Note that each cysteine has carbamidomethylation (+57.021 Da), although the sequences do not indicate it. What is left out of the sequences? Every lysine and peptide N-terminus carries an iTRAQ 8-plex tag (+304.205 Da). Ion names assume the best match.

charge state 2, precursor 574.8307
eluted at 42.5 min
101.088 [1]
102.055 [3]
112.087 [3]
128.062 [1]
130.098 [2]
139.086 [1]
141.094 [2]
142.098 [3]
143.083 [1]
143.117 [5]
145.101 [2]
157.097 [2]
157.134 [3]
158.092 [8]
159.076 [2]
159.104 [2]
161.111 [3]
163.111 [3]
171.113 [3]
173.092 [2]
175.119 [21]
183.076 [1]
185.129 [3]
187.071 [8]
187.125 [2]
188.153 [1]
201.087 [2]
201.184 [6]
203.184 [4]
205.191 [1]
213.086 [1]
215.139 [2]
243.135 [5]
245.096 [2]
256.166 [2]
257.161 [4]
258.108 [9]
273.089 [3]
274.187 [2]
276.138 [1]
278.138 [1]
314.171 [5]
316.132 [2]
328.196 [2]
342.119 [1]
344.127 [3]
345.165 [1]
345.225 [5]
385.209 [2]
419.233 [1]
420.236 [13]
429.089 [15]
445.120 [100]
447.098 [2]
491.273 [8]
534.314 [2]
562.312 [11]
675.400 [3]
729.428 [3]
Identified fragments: y1 +R 175.12, y2 +V 274.19, y3 +A 345.23, y7 729.43, b1 +D 420.24, b2 +A 491.27, b3 +A 562.31, b4 +L 675.40, y1-NH3 158.09, y2-NH3 257.16, y3-NH3 328.20, a3 534.31, internal AAL 256.17, internal ALE 314.17, internal AALE 385.21, Imm-E 102.06, Imm-R-NH3 112.09
Putative peptide: DAALEAVR - high, 99%
Mods: only the fixed ones | Calculated monoisotopic mass: 1147.6504 Da | Mass error: -3.1 ppm | Backbone bonds with an ion: 7 of 7 | From protein: Cytoplasmic tRNA 2-thiolation protein 1 (Ctu1, B1WBV0) | Residues: 96-103 | Order not shown by the fragments: none

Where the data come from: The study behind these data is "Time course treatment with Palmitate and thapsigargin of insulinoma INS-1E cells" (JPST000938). In terms of species, the sample is from Rattus rattus. Experimental condition: material: INS-1E insulinoma cells; strain: INS-1E. enzyme=trypsin. Fragmentation was carried out by HCD, with LTQ Orbitrap Velos as the instrument.